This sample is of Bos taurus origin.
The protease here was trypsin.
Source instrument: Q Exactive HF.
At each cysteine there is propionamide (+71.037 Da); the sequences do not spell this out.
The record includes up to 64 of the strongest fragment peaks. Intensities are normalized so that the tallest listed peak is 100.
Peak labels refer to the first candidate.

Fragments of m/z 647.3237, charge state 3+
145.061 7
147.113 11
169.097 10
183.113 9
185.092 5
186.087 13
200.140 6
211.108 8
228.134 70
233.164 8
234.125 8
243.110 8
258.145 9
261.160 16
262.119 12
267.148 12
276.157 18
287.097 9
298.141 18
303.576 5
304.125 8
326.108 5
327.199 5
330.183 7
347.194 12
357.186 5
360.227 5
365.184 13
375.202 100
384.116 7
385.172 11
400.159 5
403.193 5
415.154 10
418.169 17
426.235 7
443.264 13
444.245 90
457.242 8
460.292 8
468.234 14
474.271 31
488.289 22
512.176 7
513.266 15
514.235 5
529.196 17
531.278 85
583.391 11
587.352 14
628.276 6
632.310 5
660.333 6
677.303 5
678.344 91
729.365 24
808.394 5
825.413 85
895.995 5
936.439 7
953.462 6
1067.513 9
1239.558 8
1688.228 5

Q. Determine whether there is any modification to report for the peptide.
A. Affirmative: deamidation on N7.

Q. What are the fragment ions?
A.
147.113,y1 +K
276.157,y2 +E
347.194,y3 +A
444.245,y4 +P
531.278,y5 +S
678.344,y6 +F
825.413,y7 +F
953.462,y8 +Q
1067.513,y10 +GG
1239.558,y12 +N[+0.9840]G
677.303,y13++ +N
228.134,b2 +IN
375.202,b3 +F
488.289,b4 +L
587.352,b5 +V
258.145,y2-H2O
426.235,y4-H2O
513.266,y5-H2O
660.333,y6-H2O
808.394,y7-NH3
936.439,y8-NH3
468.234,y8-H2O++
211.108,b2-NH3
200.140,a2
460.292,a4
169.097,int(PA)
185.092,int(SP)
186.087,int(GQ)
233.164,int(FL-CO)
234.125,int(NF-CO)
243.110,int(GGQ)
261.160,int(FL)
262.119,int(NF)
287.097,int(NN[+0.9840]G)
298.141,int(PAE)
360.227,int(FLV)
385.172,int(SPAE)
474.271,int(NFLV)

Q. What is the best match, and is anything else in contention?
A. INFLVNN[+0.9840]GGGQFFSPAEK, strong, 95%

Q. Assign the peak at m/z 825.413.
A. m/z 825.413 is identified as y7, representing the last 7 residues (FFSPAEK), charge 1+.

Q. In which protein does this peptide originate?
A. Peroxisomal trans-2-enoyl-CoA reductase (PECR, A0AAA9TJG9), residues 103 to 120.

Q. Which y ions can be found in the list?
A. y1, y2, y3, y4, y5, y6, y7, y8, y10, y12 and y13.

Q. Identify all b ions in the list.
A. b2, b3, b4 and b5.